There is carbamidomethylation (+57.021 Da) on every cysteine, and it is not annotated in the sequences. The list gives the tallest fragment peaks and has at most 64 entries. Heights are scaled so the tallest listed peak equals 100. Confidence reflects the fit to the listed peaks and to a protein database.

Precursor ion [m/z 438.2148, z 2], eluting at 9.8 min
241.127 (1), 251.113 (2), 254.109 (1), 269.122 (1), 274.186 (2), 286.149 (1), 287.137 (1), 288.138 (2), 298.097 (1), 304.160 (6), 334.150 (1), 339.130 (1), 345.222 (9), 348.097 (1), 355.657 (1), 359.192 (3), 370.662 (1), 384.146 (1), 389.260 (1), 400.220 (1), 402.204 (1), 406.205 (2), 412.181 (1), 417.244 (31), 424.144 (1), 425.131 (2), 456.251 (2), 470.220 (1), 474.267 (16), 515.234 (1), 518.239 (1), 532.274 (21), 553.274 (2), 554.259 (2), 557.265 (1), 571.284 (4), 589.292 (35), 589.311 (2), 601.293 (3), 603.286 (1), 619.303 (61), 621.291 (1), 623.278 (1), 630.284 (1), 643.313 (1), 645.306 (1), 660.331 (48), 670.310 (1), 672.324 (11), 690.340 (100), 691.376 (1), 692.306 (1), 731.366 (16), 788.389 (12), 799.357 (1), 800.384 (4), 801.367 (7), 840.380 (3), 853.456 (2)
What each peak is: 269.12 b(4)-H2O, 274.19 y(2), 286.15 y(5)-H2O 2+, 287.14 b(4), 345.22 y(3), 384.15 b(5)-H2O, 456.25 y(4)-H2O, 474.27 y(4), 571.28 y(5)-H2O, 589.29 y(5), 660.33 y(6), 731.37 y(7), 788.39 y(8)
Proposed peptide: SGAADEAVR
Match confidence: 0.99
Close rivals: none found
Precursor error: +0.7 ppm
Backbone bonds with an ion: 7 of 8
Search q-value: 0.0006
Source protein: Serine--tRNA ligase (serS, B8GX53)
Taxon: Caulobacter vibrioides
Measured neutral mass: 874.415 Da
Residues whose order the peaks leave open: V8-R9

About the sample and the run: Organism of origin: Caulobacter vibrioides NA1000. Sample conditions: strain: NA1000; medium: PYE. Digested with trypsin. The instrument used was timsTOF Pro.